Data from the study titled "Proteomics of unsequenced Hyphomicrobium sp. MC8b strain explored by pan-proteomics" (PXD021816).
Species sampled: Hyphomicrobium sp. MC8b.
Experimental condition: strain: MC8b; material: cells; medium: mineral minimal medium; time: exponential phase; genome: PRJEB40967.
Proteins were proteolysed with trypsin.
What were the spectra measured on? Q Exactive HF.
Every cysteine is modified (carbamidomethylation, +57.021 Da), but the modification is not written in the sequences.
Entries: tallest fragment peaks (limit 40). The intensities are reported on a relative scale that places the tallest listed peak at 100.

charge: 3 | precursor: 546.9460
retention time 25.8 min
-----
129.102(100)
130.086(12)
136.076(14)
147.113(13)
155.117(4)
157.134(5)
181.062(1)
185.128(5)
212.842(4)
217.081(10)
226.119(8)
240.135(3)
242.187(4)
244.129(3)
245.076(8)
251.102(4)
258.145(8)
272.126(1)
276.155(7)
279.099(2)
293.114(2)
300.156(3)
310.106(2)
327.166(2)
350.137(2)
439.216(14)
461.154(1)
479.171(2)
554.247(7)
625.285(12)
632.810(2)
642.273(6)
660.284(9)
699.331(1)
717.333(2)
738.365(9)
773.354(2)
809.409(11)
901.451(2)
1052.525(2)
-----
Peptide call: LKDETDKALAN(+0.98)YEK
Estimated probability: 99%
Elemental formula: C71H115N17O27; Error: +0.8 ppm; Explained intensity: 73%; Cleavages seen: 9 of 13; Measured neutral mass: 1637.816 Da; Residues whose order the peaks leave open: L1-K2, D3-T5, D6-K7
Assigned peaks:
m/z 129.102: y1-H2O
m/z 130.086: y1-NH3
m/z 136.076: Imm-Y
m/z 147.113: y1
m/z 242.187: b2
m/z 258.145: y2-H2O
m/z 276.155: y2
m/z 300.156: int. LAN(+0.98)
m/z 350.137: int. AN(+0.98)Y
m/z 439.216: y3
m/z 461.154: int. DETD
m/z 554.247: y4
m/z 625.285: y5
m/z 632.810: y11-H2O++
m/z 699.331: y12++
m/z 738.365: y6
m/z 809.409: y7
m/z 901.451: b8
m/z 1052.525: y9